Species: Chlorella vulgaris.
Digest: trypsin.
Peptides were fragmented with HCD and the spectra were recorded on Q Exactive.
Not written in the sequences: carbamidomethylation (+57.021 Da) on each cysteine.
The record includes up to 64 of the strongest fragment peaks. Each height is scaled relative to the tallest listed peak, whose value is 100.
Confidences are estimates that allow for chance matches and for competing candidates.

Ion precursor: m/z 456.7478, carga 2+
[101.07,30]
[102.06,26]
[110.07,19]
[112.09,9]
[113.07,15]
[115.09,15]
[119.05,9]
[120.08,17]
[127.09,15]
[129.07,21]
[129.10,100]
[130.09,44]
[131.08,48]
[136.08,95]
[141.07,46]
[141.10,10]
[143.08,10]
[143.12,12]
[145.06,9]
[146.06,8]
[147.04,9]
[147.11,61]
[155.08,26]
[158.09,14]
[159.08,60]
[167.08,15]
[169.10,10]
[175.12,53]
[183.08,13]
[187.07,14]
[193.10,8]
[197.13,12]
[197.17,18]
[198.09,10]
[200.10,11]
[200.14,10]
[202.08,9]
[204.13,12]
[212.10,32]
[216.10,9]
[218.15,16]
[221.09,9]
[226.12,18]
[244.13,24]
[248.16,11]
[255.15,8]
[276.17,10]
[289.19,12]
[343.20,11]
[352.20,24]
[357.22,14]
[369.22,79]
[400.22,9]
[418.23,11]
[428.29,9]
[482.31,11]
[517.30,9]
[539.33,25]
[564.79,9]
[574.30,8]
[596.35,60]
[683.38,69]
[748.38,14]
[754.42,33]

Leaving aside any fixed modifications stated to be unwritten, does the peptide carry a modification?
Modifications to report: none.

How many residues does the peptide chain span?
The peptide has 10 residues.

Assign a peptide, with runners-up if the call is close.
  ASASGGLPPR (prob. 99%)

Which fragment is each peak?
112.09 immonium R-NH3
131.08 a2
141.07 b2-H2O
158.09 y1-NH3
159.08 b2
175.12 y1
198.09 internal ASG-H2O
202.08 internal SGG
212.10 b3-H2O
216.10 internal ASG
255.15 y2-NH3
352.20 y3-NH3
369.22 y3
482.31 y4
539.33 y5
596.35 y6
683.38 y7
754.42 y8